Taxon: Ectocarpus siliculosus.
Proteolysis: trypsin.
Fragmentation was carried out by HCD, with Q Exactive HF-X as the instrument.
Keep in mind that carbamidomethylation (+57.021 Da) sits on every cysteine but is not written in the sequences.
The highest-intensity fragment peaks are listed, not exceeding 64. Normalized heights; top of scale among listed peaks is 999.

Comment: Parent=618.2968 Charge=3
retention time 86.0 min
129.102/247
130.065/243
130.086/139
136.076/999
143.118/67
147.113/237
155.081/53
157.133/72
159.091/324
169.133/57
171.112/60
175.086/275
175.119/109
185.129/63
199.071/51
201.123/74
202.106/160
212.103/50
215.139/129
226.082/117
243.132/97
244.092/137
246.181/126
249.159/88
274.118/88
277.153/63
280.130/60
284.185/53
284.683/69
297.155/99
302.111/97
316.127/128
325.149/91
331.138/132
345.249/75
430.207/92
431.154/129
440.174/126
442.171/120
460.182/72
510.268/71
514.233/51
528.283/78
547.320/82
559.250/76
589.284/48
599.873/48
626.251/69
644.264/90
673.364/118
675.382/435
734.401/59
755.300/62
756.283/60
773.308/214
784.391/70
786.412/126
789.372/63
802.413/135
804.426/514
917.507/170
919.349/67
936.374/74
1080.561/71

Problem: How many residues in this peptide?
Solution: It contains 15 residues.

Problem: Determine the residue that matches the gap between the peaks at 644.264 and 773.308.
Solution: The spacing of 129.044 matches glutamate (E), whose residue mass is 129.043.

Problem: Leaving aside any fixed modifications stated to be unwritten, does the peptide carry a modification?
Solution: Yes: oxidation on W12.

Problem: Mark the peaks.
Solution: y1 +K at 147.113; y2 +V at 246.181; y3 +V at 345.249; y4 +W(ox) at 547.320; y6 +GA at 675.382; y7 +E at 804.426; y8 +L at 917.507; y9 +Y at 1080.561; b2 +EN at 244.092; b5 +VDW at 644.264; b6 +E at 773.308; b7 +Y at 936.374; y1-18 at 129.102; y1-17 at 130.086; y7-18 at 786.412; b2-18 at 226.082; b3-18 at 325.149; b4-18 at 440.174; b5-18 at 626.251; b6-18 at 755.300; b6-17 at 756.283; b7-17 at 919.349; int. LE-28 at 215.139; int. LE at 243.132; int. YL-28 at 249.159; int. AW(ox) at 274.118; int. YL at 277.153; int. DW at 302.111; int. WE at 316.127; int. GAW(ox) at 331.138; int. GAW(ox)V at 430.207; int. DWE at 431.154; int. EGAW(ox) at 460.182; immonium Y at 136.076; immonium W at 159.091

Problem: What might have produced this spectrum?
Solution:
- ENVDWEYLEGAW(ox)VVK, 90%